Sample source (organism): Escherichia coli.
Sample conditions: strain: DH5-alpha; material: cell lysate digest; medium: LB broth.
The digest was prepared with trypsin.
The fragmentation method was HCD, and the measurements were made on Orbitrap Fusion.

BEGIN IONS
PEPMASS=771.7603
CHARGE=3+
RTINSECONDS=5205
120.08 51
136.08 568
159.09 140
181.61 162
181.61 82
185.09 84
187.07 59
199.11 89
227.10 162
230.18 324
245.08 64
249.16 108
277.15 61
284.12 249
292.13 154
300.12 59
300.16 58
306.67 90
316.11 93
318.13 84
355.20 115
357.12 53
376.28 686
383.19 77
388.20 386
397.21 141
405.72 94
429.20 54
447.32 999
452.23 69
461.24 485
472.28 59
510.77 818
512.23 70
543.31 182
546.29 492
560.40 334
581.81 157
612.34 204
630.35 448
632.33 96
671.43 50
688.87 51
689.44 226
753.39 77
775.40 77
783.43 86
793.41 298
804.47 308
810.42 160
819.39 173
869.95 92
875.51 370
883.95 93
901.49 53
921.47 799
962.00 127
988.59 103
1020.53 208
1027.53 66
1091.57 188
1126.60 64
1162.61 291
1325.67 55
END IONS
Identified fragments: immonium Y = 136.08, internal AD = 187.07, internal DE = 245.08, internal YL-CO = 249.16, internal YL = 277.15, internal YQ = 292.13, internal LAD = 300.16, internal ADE = 316.11, y1 = 376.28, internal LADE = 429.20, y2 = 447.32, b2 = 472.28, b3 = 543.31, y3 = 560.40, b4-H2O = 612.34, b4 = 630.35, y4-H2O = 671.43, y4 = 689.44, b5-H2O = 775.40, b5 = 793.41, y5 = 804.47, y6 = 875.51, b6 = 921.47, y7 = 988.59, b7 = 1020.53, b8 = 1091.57, b9 = 1162.61, b10 = 1325.67
Putative peptide: [+229.1629]-QNASYQVAAYLADEIAK[+229.1629]
Probability: 0.99
Also possible: none
PTMs: a TMT 6/10/11-plex tag on the N-terminus and a TMT 6/10/11-plex tag on K17 | Precursor mass error: +7.5 ppm | Intensity explained: 56% | Backbone bonds with an ion: 15 of 16 | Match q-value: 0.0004 | Cleavage: one end was not made by the enzyme | Order taken from the database: Q1-N2